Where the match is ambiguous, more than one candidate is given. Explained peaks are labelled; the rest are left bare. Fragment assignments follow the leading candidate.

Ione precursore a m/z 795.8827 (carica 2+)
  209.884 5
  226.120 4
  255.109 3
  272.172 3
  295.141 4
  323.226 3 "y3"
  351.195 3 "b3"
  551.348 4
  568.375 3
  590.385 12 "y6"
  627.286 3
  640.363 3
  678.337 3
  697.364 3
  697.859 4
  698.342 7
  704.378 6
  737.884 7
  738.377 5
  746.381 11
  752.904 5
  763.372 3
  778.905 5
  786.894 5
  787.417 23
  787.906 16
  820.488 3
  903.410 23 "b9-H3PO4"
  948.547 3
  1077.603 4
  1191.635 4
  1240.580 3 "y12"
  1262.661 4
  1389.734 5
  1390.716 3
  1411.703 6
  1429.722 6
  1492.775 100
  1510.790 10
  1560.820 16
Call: MGR(+6)PEGEGT(ph)PGLTAK(+4)
Posterior probability: 50%
Competing matches: anything else (50%)
Measured neutral mass: 1589.751 Da

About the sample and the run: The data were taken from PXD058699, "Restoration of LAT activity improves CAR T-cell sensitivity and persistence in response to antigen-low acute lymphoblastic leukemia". The origin of the sample is Homo sapiens. The proteins underwent trypsin digestion. For these measurements the instrument was Q Exactive HF-X. These are deconvoluted peaks, so an ion of higher charge, the precursor included, can appear at its 1+ m/z.